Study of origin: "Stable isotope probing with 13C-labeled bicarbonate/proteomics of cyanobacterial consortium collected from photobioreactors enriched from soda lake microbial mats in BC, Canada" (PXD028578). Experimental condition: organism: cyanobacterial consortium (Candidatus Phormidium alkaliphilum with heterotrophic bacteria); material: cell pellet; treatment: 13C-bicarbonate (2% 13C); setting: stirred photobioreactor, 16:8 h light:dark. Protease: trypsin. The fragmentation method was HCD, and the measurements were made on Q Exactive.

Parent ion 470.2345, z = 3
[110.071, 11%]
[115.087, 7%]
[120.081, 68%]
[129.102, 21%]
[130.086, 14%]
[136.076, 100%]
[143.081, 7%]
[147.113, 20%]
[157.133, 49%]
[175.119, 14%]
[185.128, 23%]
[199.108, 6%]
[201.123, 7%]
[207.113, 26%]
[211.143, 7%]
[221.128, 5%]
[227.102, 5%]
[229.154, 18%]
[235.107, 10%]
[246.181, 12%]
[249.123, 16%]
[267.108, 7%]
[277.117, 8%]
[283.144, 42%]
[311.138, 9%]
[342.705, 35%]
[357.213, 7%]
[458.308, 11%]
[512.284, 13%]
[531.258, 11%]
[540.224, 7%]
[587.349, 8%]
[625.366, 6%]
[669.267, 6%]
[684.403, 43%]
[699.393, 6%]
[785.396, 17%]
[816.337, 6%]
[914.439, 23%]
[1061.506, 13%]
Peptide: LAYFEC[Carbamidomethyl]LHEVK
Match confidence: 99%
Other candidates: none found
Mods: carbamidomethylation on C6
Monoisotopic mass: 1407.6857 Da
Matched intensity: 76%
Bond coverage: 8 of 10
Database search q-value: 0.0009
Precursor neutral mass: 1407.682 Da
Peak labels: y1 +K at 147.113 | y2 +V at 246.181 | y4 +HE at 512.284 | y5 +L at 625.366 | y6 +C[Carbamidomethyl] at 785.396 | y7 +E at 914.439 | y8 +F at 1061.506 | y8++ at 531.258 | b2 +LA at 185.128 | y1-H2O at 129.102 | y1-NH3 at 130.086 | y2-NH3 at 229.154 | y3-H2O at 357.213 | a2 at 157.133 | int. AY-CO at 207.113 | int. AY at 235.107 | int. FE-CO at 249.123 | int. HE at 267.108 | int. FE at 277.117 | int. YF-CO at 283.144 | int. YF at 311.138 | int. EC[Carbamidomethyl]LH at 540.224 | H immonium at 110.071 | F immonium at 120.081 | Y immonium at 136.076